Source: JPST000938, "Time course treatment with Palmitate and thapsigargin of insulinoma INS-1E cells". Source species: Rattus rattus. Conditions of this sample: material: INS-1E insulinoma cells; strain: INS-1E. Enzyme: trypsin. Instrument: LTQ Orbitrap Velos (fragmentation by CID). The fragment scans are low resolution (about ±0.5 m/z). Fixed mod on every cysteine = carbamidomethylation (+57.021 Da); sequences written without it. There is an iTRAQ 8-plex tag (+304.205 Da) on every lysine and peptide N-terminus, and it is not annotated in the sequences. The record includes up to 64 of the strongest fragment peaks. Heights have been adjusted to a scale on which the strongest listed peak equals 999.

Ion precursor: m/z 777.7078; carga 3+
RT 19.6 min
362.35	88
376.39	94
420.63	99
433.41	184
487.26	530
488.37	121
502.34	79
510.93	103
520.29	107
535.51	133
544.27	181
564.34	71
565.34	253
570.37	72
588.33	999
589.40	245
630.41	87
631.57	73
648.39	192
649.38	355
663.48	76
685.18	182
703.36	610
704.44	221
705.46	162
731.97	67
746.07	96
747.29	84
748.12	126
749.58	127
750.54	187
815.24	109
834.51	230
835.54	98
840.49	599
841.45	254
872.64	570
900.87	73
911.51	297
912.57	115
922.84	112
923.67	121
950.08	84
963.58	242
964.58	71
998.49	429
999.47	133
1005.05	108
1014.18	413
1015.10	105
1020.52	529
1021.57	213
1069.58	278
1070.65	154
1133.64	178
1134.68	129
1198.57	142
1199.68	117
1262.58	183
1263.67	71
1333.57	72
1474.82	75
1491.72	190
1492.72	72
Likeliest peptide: GASQGEEGLEASAHDTPSQR
Estimated probability: 99%
Theoretical neutral mass: 2330.1041 Da | Mass error: -1.1 ppm | Matched intensity: 78% | Cleavages seen: 15 of 19 | Protein match: Electroneutral sodium bicarbonate exchanger 1 (Slc4a8, Q6RVG2) | Residues: 79-98 | Order not fixed by the main ion series: G5-E6, P17-R20
Interpreted peaks: {"b1": 362.35, "b2": 433.41, "y4": 487.26, "y4 isotope": 488.37, "b3-H2O": 502.34, "b8(2+)": 510.93, "b3": 520.29, "y10(2+)": 535.51, "y5-H2O": 570.37, "y5": 588.33, "y5 isotope": 589.40, "b4-H2O": 630.41, "b4": 648.39, "y13(2+)": 685.18, "y6": 703.36, "y6 isotope": 704.44, "y14(2+)": 749.58, "b14(2+)": 815.24, "b6": 834.51, "b6 isotope": 835.54, "y7": 840.49, "y7 isotope": 841.45, "b15(2+)": 872.64, "y8": 911.51, "y8 isotope": 912.57, "b16(2+)": 922.84, "y18(2+)": 950.08, "b7": 963.58, "b7 isotope": 964.58, "y9": 998.49, "y9 isotope": 999.47, "b8": 1020.52, "b8 isotope": 1021.57, "y10": 1069.58, "y10 isotope": 1070.65, "b9": 1133.64, "b9 isotope": 1134.68, "y11": 1198.57, "y11 isotope": 1199.68, "b10": 1262.58, "b10 isotope": 1263.67, "b11": 1333.57, "b13-NH3": 1474.82, "b13": 1491.72, "b13 isotope": 1492.72}